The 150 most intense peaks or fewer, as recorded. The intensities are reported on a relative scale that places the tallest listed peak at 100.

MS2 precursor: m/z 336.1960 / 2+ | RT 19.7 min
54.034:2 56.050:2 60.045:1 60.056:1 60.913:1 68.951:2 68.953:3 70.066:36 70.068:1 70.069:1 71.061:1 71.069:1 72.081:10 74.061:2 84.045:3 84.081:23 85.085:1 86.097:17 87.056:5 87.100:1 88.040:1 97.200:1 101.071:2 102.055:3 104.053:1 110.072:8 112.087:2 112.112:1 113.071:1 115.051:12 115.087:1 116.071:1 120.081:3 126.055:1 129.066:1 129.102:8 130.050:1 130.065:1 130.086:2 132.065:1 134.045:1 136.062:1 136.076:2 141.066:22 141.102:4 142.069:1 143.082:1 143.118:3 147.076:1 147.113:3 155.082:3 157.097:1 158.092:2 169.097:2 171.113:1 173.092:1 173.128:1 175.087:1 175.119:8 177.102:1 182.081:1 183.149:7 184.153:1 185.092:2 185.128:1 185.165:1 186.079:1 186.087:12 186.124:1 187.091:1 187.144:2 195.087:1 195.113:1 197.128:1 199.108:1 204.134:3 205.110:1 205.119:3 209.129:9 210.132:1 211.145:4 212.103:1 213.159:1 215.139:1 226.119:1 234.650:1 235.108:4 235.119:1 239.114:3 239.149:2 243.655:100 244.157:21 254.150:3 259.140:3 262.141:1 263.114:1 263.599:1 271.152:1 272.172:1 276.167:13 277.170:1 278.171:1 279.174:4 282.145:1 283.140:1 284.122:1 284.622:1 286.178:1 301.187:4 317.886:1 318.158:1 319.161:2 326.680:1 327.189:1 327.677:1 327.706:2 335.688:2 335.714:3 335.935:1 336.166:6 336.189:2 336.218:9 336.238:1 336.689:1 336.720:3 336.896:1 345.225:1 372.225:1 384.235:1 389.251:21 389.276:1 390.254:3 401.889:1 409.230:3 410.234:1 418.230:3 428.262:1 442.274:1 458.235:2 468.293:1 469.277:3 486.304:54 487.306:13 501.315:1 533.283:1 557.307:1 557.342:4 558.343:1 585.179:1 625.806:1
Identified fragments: imm(P) at 70.066 | imm(T) at 74.061 | imm(L/I) at 86.097 | a2 at 87.056 | imm(L/I) iso1 at 87.100 | internal GA-CO at 101.071 | imm(R-NH3) at 112.087 | b2 at 115.051 | internal GA at 129.066 | internal AP-CO at 141.102 | a3 at 158.092 | internal AP at 169.097 | y1 at 175.119 | internal PL-CO at 183.149 | internal PL-CO iso1 at 184.153 | b3 at 186.087 | b3 iso1 at 187.091 | internal LT-CO at 187.144 | internal LT-H2O at 197.128 | internal PL at 211.145 | internal LT at 215.139 | internal GAP at 226.119 | y4-H2O 2+ at 234.650 | y4 2+ at 243.655 | y4 2+ iso1 at 244.157 | y2-NH3 at 259.140 | y2 at 276.167 | y2 iso1 at 277.170 | y5 2+ at 279.174 | b4 at 283.140 | parent-H2O 2+ at 327.189 | y3-NH3 at 372.225 | y3 at 389.251 | y3 iso1 at 390.254 | y4-H2O at 468.293 | y4-NH3 at 469.277 | y4 at 486.304 | y4 iso1 at 487.306 | y5 at 557.342 | y5 iso1 at 558.343
Leading candidate: GGAPLTR
P(correct): 98%
Mods: none
Calculated monoisotopic mass: 670.3762 Da
Intensity explained: 63%
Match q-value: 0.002
Protein: Mesocentin (dig-1, Q09165)
Taxon: Caenorhabditis elegans
Precursor neutral mass: 670.377 Da
Cleavage: one end was not made by the enzyme

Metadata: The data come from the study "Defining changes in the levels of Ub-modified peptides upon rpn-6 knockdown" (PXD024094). Sample origin: Caenorhabditis elegans. Cleavage enzyme: trypsin. The fragmentation method was HCD, and the measurements were made on Q Exactive HF.